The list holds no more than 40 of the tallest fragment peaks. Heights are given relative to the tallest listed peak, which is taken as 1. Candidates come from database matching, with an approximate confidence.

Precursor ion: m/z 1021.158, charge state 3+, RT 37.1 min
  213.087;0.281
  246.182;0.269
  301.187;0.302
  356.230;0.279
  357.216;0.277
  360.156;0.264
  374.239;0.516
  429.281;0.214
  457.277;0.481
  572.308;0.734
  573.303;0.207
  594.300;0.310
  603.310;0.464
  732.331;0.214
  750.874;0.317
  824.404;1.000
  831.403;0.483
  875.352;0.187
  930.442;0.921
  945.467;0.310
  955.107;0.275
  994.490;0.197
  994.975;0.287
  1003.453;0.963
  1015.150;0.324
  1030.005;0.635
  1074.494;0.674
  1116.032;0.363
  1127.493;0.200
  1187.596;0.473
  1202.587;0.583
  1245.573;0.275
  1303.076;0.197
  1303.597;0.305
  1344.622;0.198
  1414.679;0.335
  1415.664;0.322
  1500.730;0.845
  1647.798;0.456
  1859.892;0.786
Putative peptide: KATGVDC(+57.02)VGDAKPDFPTDLEARDNDQVK
Estimated probability: 99%
Alternatives: none close
Mods: carbamidomethylation on C7
Molecular formula: C128H205N37O48S
Explained intensity: 89%
Bonds covered: 16 of 27
Peaks accounted for:
ion	m/z
int PD	213.087
y_2	246.182
b_3	301.187
y_3-H2O	356.230
y_3-NH3	357.216
int PDF	360.156
y_3	374.239
a_5	429.281
b_5	457.277
b_6	572.308
y_10^2+	594.300
y_5	603.310
b_7	732.331
y_13^2+	750.874
y_14^2+	824.404
b_8	831.403
y_16^2+	930.442
y_8	945.467
b_19^2+	994.490
b_10	1003.453
prec-H2O^3+	1015.150
y_18^2+	1030.005
b_11	1074.494
y_20^2+	1116.032
y_10	1187.596
b_12	1202.587
y_22^2+	1245.573
y_23^2+	1303.076
b_25^2+	1344.622
b_14	1414.679
y_13	1500.730
y_14	1647.798
y_16	1859.892

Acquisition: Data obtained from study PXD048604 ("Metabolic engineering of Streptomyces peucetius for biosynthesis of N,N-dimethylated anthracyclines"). This one is from Streptomyces peucetius subsp. caesius. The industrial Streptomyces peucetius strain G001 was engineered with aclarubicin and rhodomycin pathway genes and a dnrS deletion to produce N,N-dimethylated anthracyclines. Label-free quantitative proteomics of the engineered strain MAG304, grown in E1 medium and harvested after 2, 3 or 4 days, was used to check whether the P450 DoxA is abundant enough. Peptides were generated by digestion with trypsin. Note that the data were acquired on Q Exactive HF with HCD fragmentation.